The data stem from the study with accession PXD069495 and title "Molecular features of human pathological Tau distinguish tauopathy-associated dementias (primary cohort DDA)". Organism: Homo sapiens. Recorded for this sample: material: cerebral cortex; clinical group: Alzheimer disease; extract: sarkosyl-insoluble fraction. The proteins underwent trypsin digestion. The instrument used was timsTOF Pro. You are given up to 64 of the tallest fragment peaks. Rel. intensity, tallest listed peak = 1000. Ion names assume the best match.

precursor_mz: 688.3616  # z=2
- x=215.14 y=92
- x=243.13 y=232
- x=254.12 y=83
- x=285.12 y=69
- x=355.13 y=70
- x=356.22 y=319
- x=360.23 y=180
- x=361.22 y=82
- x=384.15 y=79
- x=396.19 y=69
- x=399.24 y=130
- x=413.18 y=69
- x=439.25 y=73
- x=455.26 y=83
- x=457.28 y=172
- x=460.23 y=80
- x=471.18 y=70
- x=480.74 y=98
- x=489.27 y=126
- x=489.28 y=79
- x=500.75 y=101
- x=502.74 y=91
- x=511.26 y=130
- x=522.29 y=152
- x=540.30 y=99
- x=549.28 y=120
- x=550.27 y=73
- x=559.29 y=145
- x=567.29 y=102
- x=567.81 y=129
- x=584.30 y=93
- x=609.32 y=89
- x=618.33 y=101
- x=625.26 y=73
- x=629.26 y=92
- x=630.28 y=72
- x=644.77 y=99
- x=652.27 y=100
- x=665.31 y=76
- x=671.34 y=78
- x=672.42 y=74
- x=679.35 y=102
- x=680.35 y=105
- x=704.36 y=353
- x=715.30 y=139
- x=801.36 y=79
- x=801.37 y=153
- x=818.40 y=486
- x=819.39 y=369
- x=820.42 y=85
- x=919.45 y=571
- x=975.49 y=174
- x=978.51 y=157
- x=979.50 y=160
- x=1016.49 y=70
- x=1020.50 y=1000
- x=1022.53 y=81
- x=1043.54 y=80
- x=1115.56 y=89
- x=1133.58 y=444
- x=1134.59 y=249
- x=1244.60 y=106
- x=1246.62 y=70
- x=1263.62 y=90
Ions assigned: 360.23 [y4], 489.27 [y5], 704.36 [y7], 818.40 [y8], 919.45 [y9], 460.23 [y9^2+], 1020.50 [y10], 1133.58 [y11], 567.29 [y11^2+], 243.13 [b2], 356.22 [b3], 1016.49 [b9], 801.37 [y8-NH3], 1115.56 [y11-H2O], 1244.60 [y12-H2O], 439.25 [b4-H2O], 540.30 [b5-H2O], 215.14 [a2], 679.35 [precursor-H2O^2+]
Candidate: IEITTNSQEAAAK
Reliability: high
Formula: C57H98N16O23
Monoisotopic mass: 1374.6991 Da
From protein: Major vault protein (MVP, Q14764)
Measured neutral mass: 1374.709 Da
Termini: one end was not made by the enzyme
Order not shown by the fragments: I1-E2, S7-Q8, A10-K13